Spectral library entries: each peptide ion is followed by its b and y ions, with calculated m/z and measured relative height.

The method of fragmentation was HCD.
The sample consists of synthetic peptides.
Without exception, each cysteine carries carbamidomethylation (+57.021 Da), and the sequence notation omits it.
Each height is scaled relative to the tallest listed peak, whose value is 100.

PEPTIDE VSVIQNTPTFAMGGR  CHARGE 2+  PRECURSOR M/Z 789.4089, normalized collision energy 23
• (175.119, 3) [y1]
• (187.108, 3) [b2]
• (232.140, 3) [y2]
• (286.176, 23) [b3]
• (289.162, 21) [y3]
• (399.260, 28) [b4]
• (420.202, 12) [y4]
• (491.239, 14) [y5]
• (527.319, 17) [b5]
• (590.282, 14) [y11++]
• (638.308, 12) [y6]
• (641.362, 11) [b6]
• (646.824, 29) [y12++]
• (696.359, 11) [y13++]
• (739.356, 1) [y7]
• (739.875, 4) [y14++]
• (742.409, 22) [b7]
• (836.408, 100) [y8]
• (937.456, 34) [y9]
• (1051.499, 58) [y10]
• (1087.578, 1) [b10]
• (1158.615, 4) [b11]
• (1179.557, 52) [y11]
• (1289.656, 3) [b12]
• (1292.642, 9) [y12]

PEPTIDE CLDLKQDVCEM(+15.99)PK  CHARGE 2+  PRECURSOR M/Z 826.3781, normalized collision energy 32
• (147.113, 7) [y1]
• (244.166, 45) [y2]
• (274.122, 22) [b2]
• (389.149, 100) [b3]
• (391.201, 9) [y3]
• (502.233, 11) [b4]
• (520.244, 3) [y4]
• (575.765, 7) [y9++]
• (630.328, 3) [b5]
• (632.307, 10) [y10++]
• (680.274, 11) [y5]
• (689.821, 4) [y11++]
• (746.363, 2) [y12++]
• (758.387, 7) [b6]
• (779.343, 9) [y6]
• (873.413, 7) [b7]
• (894.370, 18) [y7]
• (972.482, 3) [b8]
• (1022.428, 26) [y8]
• (1150.523, 17) [y9]
• (1261.555, 4) [b10]
• (1263.607, 7) [y10]
• (1378.634, 11) [y11]

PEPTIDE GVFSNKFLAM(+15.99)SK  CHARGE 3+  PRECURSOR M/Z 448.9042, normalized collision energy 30
• (147.113, 9) [y1]
• (157.097, 44) [b2]
• (234.145, 28) [y2]
• (304.166, 2) [b3]
• (381.180, 19) [y3]
• (420.736, 14) [y7++]
• (452.217, 55) [y4]
• (477.758, 17) [y8++]
• (521.273, 63) [y9++]
• (565.301, 48) [y5]
• (594.808, 100) [y10++]
• (712.370, 70) [y6]
• (780.404, 7) [b7]
• (840.465, 13) [y7]
• (954.508, 10) [y8]
• (1041.540, 3) [y9]

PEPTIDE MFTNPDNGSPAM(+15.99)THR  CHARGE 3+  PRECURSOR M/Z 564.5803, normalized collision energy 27
• (175.119, 6) [y1]
• (279.116, 25) [b2]
• (312.178, 3) [y2]
• (364.679, 34) [y6++]
• (380.164, 8) [b3]
• (493.727, 5) [y9++]
• (494.207, 5) [b4]
• (551.241, 5) [y10++]
• (560.261, 4) [y4]
• (591.260, 13) [b5]
• (599.767, 100) [y11++]
• (656.789, 23) [y12++]
• (706.286, 4) [b6]
• (707.312, 35) [y13++]
• (728.351, 49) [y6]
• (780.847, 15) [y14++]
• (815.383, 4) [y7]
• (872.404, 8) [y8]
• (986.447, 5) [y9]
• (1198.527, 7) [y11]

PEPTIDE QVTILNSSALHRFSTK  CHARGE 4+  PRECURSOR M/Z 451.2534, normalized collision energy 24
• (147.113, 6) [y1]
• (228.134, 20) [b2]
• (320.519, 2) [y8+++]
• (329.182, 9) [b3]
• (349.530, 4) [y9+++]
• (378.540, 9) [y10+++]
• (388.214, 6) [y6++]
• (416.555, 9) [y11+++]
• (442.266, 48) [b4]
• (444.756, 12) [y7++]
• (454.249, 21) [y12+++]
• (480.275, 32) [y8++]
• (482.261, 2) [y4]
• (491.944, 4) [y13+++]
• (523.791, 46) [y9++]
• (525.626, 8) [y14+++]
• (552.634, 2) [b15+++]
• (567.307, 83) [y10++]
• (582.822, 11) [b11++]
• (624.328, 100) [y11++]
• (669.393, 3) [b6]
• (680.870, 47) [y12++]
• (775.421, 3) [y6]

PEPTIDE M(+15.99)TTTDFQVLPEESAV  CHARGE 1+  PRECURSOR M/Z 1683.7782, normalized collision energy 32
• (249.090, 50) [b2]
• (566.213, 65) [b5]
• (631.293, 100) [y6]
• (713.281, 30) [b6]
• (744.377, 59) [y7]
• (841.340, 65) [b7]
• (940.408, 54) [b8]

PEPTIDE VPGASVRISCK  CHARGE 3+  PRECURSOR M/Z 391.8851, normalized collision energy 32
• (147.113, 11) [y1]
• (197.128, 2) [b2]
• (307.143, 9) [y2]
• (332.184, 1) [y5++]
• (381.718, 2) [y6++]
• (394.175, 6) [y3]
• (412.219, 1) [b5]
• (425.234, 11) [y7++]
• (460.753, 16) [y8++]
• (489.263, 100) [y9++]
• (507.260, 4) [y4]
• (537.790, 25) [y10++]
• (663.361, 4) [y5]
• (762.429, 4) [y6]
• (849.461, 17) [y7]
• (920.498, 5) [y8]
• (977.520, 19) [y9]

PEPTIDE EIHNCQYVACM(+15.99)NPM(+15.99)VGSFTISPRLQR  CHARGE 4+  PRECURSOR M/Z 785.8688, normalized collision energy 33
• (175.119, 10) [y1]
• (380.193, 8) [b3]
• (391.666, 7) [b6++]
• (473.198, 17) [b7++]
• (485.793, 4) [y8++]
• (494.236, 5) [b4]
• (522.732, 7) [b8++]
• (535.624, 51) [y14+++]
• (558.251, 5) [b9++]
• (559.327, 5) [y9++]
• (602.844, 7) [y10++]
• (631.354, 55) [y11++]
• (654.266, 7) [b5]
• (675.994, 5) [y17+++]
• (680.888, 62) [y12++]
• (754.406, 15) [y13++]
• (782.325, 23) [b6]
• (802.932, 100) [y14++]
• (859.954, 22) [y15++]
• (933.472, 7) [y16++]
• (945.388, 36) [b7]
• (1013.487, 7) [y17++]
• (1044.457, 26) [b8]
• (1049.005, 9) [y18++]
• (1115.494, 18) [b9]
• (1536.603, 5) [b12]

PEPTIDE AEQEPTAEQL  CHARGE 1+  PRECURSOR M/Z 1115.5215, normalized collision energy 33
• (132.102, 2) [y1]
• (201.087, 38) [b2]
• (260.160, 18) [y2]
• (329.146, 66) [b3]
• (389.203, 7) [y3]
• (458.188, 37) [b4]
• (460.240, 6) [y4]
• (561.288, 4) [y5]
• (656.289, 13) [b6]
• (658.341, 100) [y6]
• (727.326, 22) [b7]
• (856.368, 12) [b8]
• (984.427, 2) [b9]

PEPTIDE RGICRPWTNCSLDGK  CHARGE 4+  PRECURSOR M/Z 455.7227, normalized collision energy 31
• (147.113, 40) [y1]
• (204.134, 85) [y2]
• (216.626, 4) [y4++]
• (319.161, 67) [y3]
• (322.176, 25) [b5++]
• (370.703, 8) [b6++]
• (432.245, 60) [y4]
• (434.538, 9) [b10+++]
• (463.743, 41) [b7++]
• (514.266, 42) [b8++]
• (519.277, 41) [y5]
• (571.288, 100) [b9++]
• (589.269, 6) [y10++]
• (651.303, 16) [b10++]
• (679.308, 15) [y6]
• (694.819, 9) [b11++]
• (793.351, 4) [y7]